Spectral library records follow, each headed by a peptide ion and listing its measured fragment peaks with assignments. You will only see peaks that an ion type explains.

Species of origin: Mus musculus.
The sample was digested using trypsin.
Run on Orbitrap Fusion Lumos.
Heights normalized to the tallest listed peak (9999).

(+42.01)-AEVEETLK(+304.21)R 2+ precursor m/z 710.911
102.055	5115 <E immonium>
112.088	1043 <R-NH3 immonium>
114.055	5694 <b1>
158.093	1101 <y1-NH3>
175.120	9999 <y1>
243.099	8425 <b2>
305.216	4797 <tag ion>
314.173	2236 <a3>
342.170	7069 <b3>
358.161	1119 <internal-EVE>
411.282	2228 <y4++>
471.210	4842 <b4>
475.803	1835 <y5++>
589.859	2060 <y7++>
590.396	2228 <y2-NH3>
600.254	2145 <b5>
654.380	2015 <y8++>
683.286	2648 <b6-H2O>
701.299	2032 <b6>
804.534	1519 <y4-NH3>
821.556	1507 <y4>
950.596	1817 <y5>
1062.615	1337 <y6-NH3>
1079.640	4061 <y6>
1178.710	1615 <y7>
Match confidence: 90%

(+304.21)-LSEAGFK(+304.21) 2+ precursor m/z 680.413
102.056	1502 <E immonium>
120.081	2295 <F immonium>
305.217	9999 <tag ion>
390.305	4465 <a1>
418.299	9254 <b1>
451.322	8494 <y1>
505.331	4004 <b2>
606.377	1546 <a3>
634.377	6929 <b3>
655.413	4740 <y3>
705.417	4639 <b4>
726.452	5532 <y4>
762.427	3359 <b5>
881.515	3065 <a6>
909.510	1959 <b6>
942.521	5811 <y6>
Match confidence: 99%

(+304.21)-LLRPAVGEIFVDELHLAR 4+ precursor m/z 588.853
102.055	1661 <E immonium>
110.072	4834 <H immonium>
120.081	8691 <F immonium>
158.093	423 <y1-NH3>
175.120	1832 <y1>
215.105	417 <internal-VD>
219.150	495 <internal-FV-CO>
223.157	583 <internal-LH-CO>
245.079	444 <internal-DE>
246.157	1518 <y2>
247.145	342 <internal-FV>
248.655	2082 <y4++>
251.150	1310 <internal-LH>
359.243	2898 <y3>
360.711	358 <y6-H2O++>
380.192	407 <internal-ELH>
418.301	851 <b1>
477.824	597 <b6++>
479.277	316 <y4-NH3>
495.220	331 <internal-DELH>
496.302	3828 <y4>
506.335	1182 <b7++>
570.859	9999 <b8++>
609.388	1966 <y5>
627.401	4287 <b9++>
670.459	470 <b3-NH3>
700.936	3266 <b10++>
720.416	532 <y6-H2O>
738.427	1971 <y6>
807.983	2739 <b12++>
853.457	3991 <y7>
872.504	623 <b13++>
952.522	1692 <y8>
1140.711	1161 <b8>
Match confidence: 99%

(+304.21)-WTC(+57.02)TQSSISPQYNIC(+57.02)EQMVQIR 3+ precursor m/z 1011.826
101.072	4691 <Q immonium>
136.076	4776 <Y immonium>
175.120	8537 <y1>
226.120	7265 <internal-PQ>
305.217	4174 <tag ion>
416.265	4492 <y3>
491.297	7643 <b1>
592.344	4395 <b2>
752.379	8128 <b3>
774.436	4971 <y6>
853.427	4505 <b4>
903.484	3743 <y7>
1063.513	9999 <y8>
1155.561	4889 <b7>
1176.612	3270 <y9>
1290.650	3355 <y10>
1291.658	5280 <y10 13C>
Match confidence: 99%